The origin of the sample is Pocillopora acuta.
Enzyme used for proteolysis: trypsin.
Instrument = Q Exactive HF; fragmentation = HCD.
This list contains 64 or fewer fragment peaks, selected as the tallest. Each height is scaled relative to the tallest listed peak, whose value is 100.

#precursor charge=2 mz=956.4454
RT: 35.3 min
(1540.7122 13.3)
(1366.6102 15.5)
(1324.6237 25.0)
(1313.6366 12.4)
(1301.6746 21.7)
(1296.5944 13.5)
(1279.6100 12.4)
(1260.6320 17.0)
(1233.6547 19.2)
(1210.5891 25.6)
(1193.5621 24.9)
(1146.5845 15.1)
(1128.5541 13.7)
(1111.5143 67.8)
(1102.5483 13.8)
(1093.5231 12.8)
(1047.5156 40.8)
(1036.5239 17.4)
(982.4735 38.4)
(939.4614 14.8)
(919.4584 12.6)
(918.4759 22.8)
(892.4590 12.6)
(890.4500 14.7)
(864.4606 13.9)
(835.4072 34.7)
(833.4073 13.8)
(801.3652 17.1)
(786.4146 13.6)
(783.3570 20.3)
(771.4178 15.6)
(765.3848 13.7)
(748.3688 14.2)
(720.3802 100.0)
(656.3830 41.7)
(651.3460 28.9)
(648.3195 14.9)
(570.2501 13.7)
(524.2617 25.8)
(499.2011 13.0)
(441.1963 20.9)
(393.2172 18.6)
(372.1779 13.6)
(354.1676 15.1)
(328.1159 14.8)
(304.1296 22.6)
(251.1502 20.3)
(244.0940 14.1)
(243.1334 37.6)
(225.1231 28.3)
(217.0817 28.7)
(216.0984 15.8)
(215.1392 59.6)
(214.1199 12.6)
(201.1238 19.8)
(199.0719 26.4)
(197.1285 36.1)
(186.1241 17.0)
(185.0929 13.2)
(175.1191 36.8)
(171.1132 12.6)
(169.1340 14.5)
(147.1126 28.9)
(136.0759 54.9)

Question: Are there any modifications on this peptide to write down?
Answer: Yes. Modification entry: oxidation on M14.

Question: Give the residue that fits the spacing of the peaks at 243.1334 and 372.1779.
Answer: The gap comes to 129.0445. The residue that fits is glutamate (E), residue mass 129.0426.

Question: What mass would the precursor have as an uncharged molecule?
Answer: The expression (m/z − 1.00728) × 2 evaluates to 1910.876 Da.

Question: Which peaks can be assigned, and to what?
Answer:
mz,ion
147.1126,y1
169.1340,int. PV-28
186.1241,int. NV-28
197.1285,int. PV
199.0719,int. ES-18
214.1199,int. NV
215.1392,a2
216.0984,int. EN-28
217.0817,int. ES
225.1231,b2-18
243.1334,b2
244.0940,int. EN
354.1676,b3-18
372.1779,b3
393.2172,y3
441.1963,b4-18
524.2617,y4
570.2501,b5-18
656.3830,y6-64
720.3802,y6
783.3570,b7-18
801.3652,b7
835.4072,y7
918.4759,y8-64
982.4735,y8
1047.5156,y9-64
1093.5231,y9-18
1111.5143,y9
1146.5845,y10-64
1193.5621,y10-17
1210.5891,y10
1260.6320,y11-64
1324.6237,y11
1540.7122,y13

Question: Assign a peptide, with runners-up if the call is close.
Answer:
  EIESENVEFDPVMM[Oxidation]VK (85%)

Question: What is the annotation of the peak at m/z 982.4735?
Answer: m/z 982.4735 is identified as y8, representing the last 8 residues (FDPVMMVK), charge 1+.

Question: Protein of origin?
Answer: Uncharacterized protein (pdam_00024073, A0A3M6U0K1, Pocillopora damicornis), residues 74 to 89.

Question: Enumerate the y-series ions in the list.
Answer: y1, y3, y4, y6, y7, y8, y9, y10, y11 and y13.